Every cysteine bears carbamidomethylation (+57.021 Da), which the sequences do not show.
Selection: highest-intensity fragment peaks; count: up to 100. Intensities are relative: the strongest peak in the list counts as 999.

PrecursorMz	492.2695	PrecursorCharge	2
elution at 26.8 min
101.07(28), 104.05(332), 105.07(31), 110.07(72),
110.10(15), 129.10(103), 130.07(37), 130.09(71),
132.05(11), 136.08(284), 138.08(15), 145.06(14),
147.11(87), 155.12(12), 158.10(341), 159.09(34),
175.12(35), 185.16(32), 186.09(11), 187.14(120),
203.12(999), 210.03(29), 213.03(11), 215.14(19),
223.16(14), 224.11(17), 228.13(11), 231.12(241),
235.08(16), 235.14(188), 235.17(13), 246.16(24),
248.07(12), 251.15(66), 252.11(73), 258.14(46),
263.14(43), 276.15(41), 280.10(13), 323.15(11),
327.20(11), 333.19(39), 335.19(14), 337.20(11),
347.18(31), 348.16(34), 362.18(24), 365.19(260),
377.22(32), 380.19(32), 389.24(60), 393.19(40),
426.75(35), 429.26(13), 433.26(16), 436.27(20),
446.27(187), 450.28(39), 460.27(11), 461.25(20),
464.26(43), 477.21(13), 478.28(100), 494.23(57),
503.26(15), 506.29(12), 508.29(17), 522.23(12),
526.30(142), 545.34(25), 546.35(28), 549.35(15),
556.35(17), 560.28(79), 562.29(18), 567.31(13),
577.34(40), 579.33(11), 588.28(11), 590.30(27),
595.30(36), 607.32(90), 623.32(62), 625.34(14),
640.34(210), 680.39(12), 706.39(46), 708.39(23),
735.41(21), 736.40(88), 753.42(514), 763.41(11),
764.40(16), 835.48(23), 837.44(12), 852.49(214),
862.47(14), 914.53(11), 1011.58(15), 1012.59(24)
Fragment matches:
104.05	imm M
110.07	imm H
129.10	y1-H2O
130.09	y1-NH3
147.11	y1
203.12	a2
223.16	HL-CO internal
224.11	NH-CO internal
228.13	IN internal
231.12	b2
251.15	HL internal
252.11	NH internal
258.14	y2-H2O
276.15	y2
327.20	VIN internal
362.18	HLE-H2O internal
365.19	INH internal
377.22	y6^2+
380.19	HLE internal
389.24	y3
426.75	y7^2+
464.26	VINH internal
478.28	INHL internal
494.23	NHLE internal
526.30	y4
595.30	b5
623.32	y5-NH3
640.34	y5
680.39	a6
708.39	b6
735.41	y6-H2O
736.40	y6-NH3
753.42	y6
852.49	y7
Best hit: MVINHLEK
Certainty: near certain
PTMs: none
Theoretical neutral mass: 982.5270 Da
Precursor error: -2.6 ppm
Cleavages seen: 7 of 7
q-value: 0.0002
Species: Homo sapiens
Stretches of unproven order: none

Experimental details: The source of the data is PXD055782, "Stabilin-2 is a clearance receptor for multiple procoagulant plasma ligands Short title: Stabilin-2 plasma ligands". The analysed material came from Homo sapiens. The sample: material: cultured cells incubated with human plasma; treatment: human plasma and biotin (TurboID proximity labeling); extract: streptavidin pull-down of biotinylated proteins. The digest was prepared with trypsin. Mass spectrometer: Q Exactive. Fragmentation method: HCD.